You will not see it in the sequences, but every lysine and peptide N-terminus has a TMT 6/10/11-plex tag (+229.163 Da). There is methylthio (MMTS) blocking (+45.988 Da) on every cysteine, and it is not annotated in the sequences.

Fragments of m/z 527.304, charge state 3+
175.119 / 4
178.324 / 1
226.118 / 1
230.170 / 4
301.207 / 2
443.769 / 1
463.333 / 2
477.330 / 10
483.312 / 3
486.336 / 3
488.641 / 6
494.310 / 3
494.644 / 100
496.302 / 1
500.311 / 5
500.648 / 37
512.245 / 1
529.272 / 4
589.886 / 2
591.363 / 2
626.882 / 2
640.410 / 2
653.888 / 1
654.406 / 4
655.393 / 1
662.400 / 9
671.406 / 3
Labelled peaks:
ion	m/z
y1 +R	175.119
y4 +PQE	529.272
y5(2+) +K	443.769
y6(2+) +L	500.311
b1 +A	301.207
y4-17	512.245
y8-98(2+)	591.363
b3-98	483.312
b5-98(2+)	477.330
b7-98(2+)	589.886
b8-98(2+)	654.406
precursor-98(3+)	494.644
internal-PQ	226.118
intact tag	230.170
Top hit: ALS(ph)LKPQER (0.99)
Chemical formula: C61[13C]8H121N16[15N]2O21P | Monoisotopic mass: 1578.8900 Da | Backbone bonds with an ion: 5 of 8 | Protein match: Dystonin (Dst, Q91ZU6) | Position in protein: 3063-3071 | Species: Mus musculus | Observed mass: 1578.890 Da | Order not shown by the fragments: L2-S3, P6-E8

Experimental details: Species sampled: Mus musculus. Recorded for this sample: strain: C57BL/6J; material: quadriceps muscle; extract: TiO2 phosphopeptide enrichment (acetyl-lysine flow-through); sex: female; mixed groups: young, aged, aged + Corylin, pooled reference. Digest: trypsin. What were the spectra measured on? Orbitrap Fusion Lumos.